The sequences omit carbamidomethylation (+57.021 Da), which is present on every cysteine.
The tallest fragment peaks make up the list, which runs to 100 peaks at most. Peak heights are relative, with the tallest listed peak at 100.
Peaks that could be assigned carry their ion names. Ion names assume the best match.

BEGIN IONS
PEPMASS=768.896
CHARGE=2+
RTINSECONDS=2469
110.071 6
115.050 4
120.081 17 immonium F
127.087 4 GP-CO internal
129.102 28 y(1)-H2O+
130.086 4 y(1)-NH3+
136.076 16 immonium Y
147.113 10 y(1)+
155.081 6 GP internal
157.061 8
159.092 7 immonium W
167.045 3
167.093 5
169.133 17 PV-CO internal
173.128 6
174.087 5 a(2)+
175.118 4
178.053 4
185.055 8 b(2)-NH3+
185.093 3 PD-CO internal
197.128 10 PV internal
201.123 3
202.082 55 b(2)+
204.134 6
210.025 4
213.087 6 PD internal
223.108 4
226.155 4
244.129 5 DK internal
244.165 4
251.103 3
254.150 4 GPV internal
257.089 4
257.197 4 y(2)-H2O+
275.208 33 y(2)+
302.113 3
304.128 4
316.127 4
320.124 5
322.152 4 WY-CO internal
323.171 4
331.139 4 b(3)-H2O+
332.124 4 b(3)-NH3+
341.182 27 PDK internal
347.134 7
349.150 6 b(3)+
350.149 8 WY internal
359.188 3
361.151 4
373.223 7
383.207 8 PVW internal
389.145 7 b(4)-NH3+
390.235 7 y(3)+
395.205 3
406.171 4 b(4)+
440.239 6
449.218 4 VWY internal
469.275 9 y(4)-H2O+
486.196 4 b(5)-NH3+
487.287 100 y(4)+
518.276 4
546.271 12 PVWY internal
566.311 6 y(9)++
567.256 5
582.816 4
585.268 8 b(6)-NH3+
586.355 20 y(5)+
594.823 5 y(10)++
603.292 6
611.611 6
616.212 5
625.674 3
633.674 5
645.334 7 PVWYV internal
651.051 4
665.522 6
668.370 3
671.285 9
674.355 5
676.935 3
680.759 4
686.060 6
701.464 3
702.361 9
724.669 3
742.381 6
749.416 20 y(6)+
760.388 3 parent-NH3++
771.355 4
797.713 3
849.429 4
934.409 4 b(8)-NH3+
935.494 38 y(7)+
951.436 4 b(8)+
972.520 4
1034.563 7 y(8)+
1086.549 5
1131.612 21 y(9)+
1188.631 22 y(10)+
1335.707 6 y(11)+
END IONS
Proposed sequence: SNFGPVWYVPDKK
Confidence: high, 99%
Formula: C74H105N17O19; Theoretical neutral mass: 1535.7773 Da; Intensity explained: 72%; Backbone bonds with an ion: 11 of 12; From protein: Protein Shroom2 (Shroom2, A2ALU4); Protein positions: 302-314; Order not fixed by the main ion series: S1-N2

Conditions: Source species: Mus musculus. The sample: material: keratinocytes; genotype: Cre-inducible TurboID-MAP3K1 transgenic. Enzyme: trypsin. MS/MS on Orbitrap Eclipse, fragmentation by HCD.